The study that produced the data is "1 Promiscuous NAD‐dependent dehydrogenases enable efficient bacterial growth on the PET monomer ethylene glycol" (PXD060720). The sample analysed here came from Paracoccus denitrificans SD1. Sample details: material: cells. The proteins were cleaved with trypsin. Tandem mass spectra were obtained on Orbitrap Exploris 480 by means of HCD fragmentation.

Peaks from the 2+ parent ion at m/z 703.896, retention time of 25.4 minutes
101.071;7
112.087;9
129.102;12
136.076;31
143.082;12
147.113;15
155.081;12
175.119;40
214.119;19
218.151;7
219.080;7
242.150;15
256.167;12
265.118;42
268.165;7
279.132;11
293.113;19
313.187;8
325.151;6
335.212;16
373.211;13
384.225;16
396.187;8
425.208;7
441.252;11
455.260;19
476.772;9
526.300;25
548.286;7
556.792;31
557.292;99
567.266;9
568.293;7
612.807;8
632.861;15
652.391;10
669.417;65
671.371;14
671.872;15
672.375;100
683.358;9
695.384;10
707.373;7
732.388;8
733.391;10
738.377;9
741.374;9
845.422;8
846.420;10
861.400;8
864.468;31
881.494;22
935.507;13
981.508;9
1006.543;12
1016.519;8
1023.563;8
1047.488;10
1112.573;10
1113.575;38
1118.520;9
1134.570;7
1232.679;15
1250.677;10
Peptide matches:
* AALQAAPDQPLRR | confident
Bonds covered: 7 of 12
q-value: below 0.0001
Protein match: Octaprenyl diphosphate synthase (Pden_2031, A1B3M9)
Protein positions: 307-319
Taxon: Paracoccus denitrificans
Ion assignments:
101.071;7 = Imm-Q
112.087;9 = Imm-R-NH3
129.102;12 = none
136.076;31 = none
143.082;12 = b2
147.113;15 = none
155.081;12 = none
175.119;40 = y1
214.119;19 = none
218.151;7 = none
219.080;7 = none
242.150;15 = none
256.167;12 = b3
265.118;42 = none
268.165;7 = none
279.132;11 = none
293.113;19 = none
313.187;8 = int. ALQ
325.151;6 = none
335.212;16 = none
373.211;13 = none
384.225;16 = b4
396.187;8 = none
425.208;7 = none
441.252;11 = y7++
455.260;19 = b5
476.772;9 = y8++
526.300;25 = b6
548.286;7 = none
556.792;31 = none
557.292;99 = none
567.266;9 = none
568.293;7 = none
612.807;8 = none
632.861;15 = y11++
652.391;10 = y5-NH3
669.417;65 = y5
671.371;14 = none
671.872;15 = none
672.375;100 = none
683.358;9 = none
695.384;10 = precursor-NH3++
707.373;7 = none
732.388;8 = none
733.391;10 = none
738.377;9 = b8
741.374;9 = none
845.422;8 = none
846.420;10 = none
861.400;8 = none
864.468;31 = y7-NH3
881.494;22 = y7
935.507;13 = y8-NH3
981.508;9 = none
1006.543;12 = y9-NH3
1016.519;8 = none
1023.563;8 = y9
1047.488;10 = none
1112.573;10 = none
1113.575;38 = none
1118.520;9 = none
1134.570;7 = none
1232.679;15 = b12
1250.677;10 = none